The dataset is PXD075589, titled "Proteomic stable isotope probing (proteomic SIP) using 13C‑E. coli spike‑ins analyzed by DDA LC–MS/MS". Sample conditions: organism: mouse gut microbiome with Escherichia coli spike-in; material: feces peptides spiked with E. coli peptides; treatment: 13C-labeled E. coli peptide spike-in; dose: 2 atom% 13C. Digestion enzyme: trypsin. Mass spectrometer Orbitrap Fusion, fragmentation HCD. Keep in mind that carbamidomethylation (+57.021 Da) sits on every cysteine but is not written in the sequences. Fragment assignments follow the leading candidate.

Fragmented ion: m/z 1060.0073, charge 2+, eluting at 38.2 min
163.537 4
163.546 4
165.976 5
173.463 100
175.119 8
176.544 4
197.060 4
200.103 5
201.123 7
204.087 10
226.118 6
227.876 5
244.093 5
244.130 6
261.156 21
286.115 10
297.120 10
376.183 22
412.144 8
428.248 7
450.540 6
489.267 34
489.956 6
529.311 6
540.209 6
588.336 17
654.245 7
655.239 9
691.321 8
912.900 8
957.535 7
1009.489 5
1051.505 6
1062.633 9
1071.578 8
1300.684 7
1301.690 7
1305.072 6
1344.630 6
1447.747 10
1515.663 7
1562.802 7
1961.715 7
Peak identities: {"b(2)": 200.103, "internal-DQ": 244.093, "y(2)-NH3": 244.130, "y(2)": 261.156, "b(3)-NH3": 297.120, "y(3)": 376.183, "b(4)-NH3": 412.144, "y(4)": 489.267, "b(5)-NH3": 540.209, "y(5)": 588.336, "b(6)-H2O": 654.245, "y(8)": 957.535, "y(9)": 1071.578, "y(11)": 1300.684, "y(11) M+1": 1301.690, "y(12)": 1447.747}
Possible identities:
#1 QANDQDFTQNQQLVLDNK (prob. 99%)
Molecular formula: C88H139N27O34
Calculated mass: 2117.9978 Da
Explained intensity: 40%
Neutral mass: 2118.000 Da
Residues whose order the peaks leave open: Q1-A2, N3-D6, T8-Q9, Q11-L13, N17-K18